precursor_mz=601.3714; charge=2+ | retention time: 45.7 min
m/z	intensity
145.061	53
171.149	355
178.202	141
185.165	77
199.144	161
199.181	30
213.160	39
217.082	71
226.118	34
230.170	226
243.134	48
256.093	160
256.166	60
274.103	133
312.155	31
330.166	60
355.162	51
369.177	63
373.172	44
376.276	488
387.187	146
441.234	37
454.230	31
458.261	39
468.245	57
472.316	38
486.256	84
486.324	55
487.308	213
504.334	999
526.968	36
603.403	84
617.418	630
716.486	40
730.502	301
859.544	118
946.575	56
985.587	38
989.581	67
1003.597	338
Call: VVGSELIQK(+229.16), probability 99%
Mods: a TMT 6/10/11-plex tag on K9 | Theoretical neutral mass: 1200.7281 Da | Error: +0.1 ppm | Intensity explained: 84% | Cleavages seen: 7 of 8 | Protein match: 26S proteasome regulatory subunit 4 (Psmc1, P62192) | Residues: 250-258 | Species: Mus musculus | Observed mass: 1200.728 Da
Peak identities: 145.06 int(GS) | 171.15 a2 | 199.14 b2 | 217.08 int(SE) | 230.17 whole tag | 243.13 int(EL) | 256.09 int(GSE-H2O) | 256.17 b3 | 274.10 int(GSE) | 312.16 int(SEL-H2O) | 330.17 int(SEL) | 373.17 int(VGSE) | 376.28 y1 | 387.19 int(GSEL) | 454.23 b5-H2O | 486.32 y2-H2O | 487.31 y2-NH3 | 504.33 y2 | 617.42 y3 | 730.50 y4 | 859.54 y5 | 946.58 y6 | 985.59 y7-H2O | 1003.60 y7

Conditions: Sample source (organism): Mus musculus. The sample: run type: fraction series; material: liver; genotype: Hlcs floxed; time: 24 h fasted; tmt mix: eGFP-injected control and iCre-injected Hlcs liver knockout; fraction: 14. Proteins were digested with trypsin. Peptides were fragmented with HCD and the spectra were recorded on Orbitrap Fusion Lumos.